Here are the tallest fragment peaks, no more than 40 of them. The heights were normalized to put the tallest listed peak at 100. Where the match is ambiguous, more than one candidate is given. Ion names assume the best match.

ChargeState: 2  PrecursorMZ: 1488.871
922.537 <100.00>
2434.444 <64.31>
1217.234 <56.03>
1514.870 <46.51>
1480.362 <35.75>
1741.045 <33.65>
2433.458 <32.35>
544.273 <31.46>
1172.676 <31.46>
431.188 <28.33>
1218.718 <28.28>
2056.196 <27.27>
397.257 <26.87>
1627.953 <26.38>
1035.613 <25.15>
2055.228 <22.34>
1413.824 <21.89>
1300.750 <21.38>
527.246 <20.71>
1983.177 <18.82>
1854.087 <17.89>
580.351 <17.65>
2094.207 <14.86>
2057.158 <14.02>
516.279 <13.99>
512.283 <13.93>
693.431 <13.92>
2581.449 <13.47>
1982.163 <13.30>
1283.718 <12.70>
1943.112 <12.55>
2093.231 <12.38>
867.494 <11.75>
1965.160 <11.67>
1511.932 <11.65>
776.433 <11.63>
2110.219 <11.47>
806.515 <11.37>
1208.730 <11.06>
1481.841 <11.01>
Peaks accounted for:
397.257  y3
512.283  y4
922.537  y8
1035.613  y9
1172.676  y10
1300.750  y11
1413.824  y12
1514.870  y13
1627.953  y14
1741.045  y15
1982.163  y17
2433.458  y21
1217.234  y21^2+
431.188  b4
544.273  b5
867.494  b8
1283.718  y11-17
1965.160  y17-17
2093.231  y18-17
1208.730  y21-17^2+
527.246  b5-17
516.279  a5
1480.362  precursor-17^2+
693.431  int(PLLQQI)
1983.177  y17 iso1
2434.444  y21 iso1
Sequences that fit:
1. TTNNIPLLQQILLTLQHLPLTVDHLK (99%)
Modifications: none; Calculated mass: 2975.7172 Da; Backbone bonds with an ion: 14 of 25; Protein: Serine/threonine-protein phosphatase 1 regulatory subunit 10 (PPP1R10, Q96QC0); Protein positions: 84-109; Organism: Homo sapiens; Neutral mass: 2975.727 Da; Order not fixed by the main ion series: T1-N4, P6-L8, Q10-I11, P19-V22, H24-K26

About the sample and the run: The analysed material came from Homo sapiens. The sample: strain: U2OS; treatment: hydroxyurea; time: 24 h; extract: His10-SUMO-2 conjugate purification (denaturing). Protease for the digest: trypsin. Fragmentation: HCD.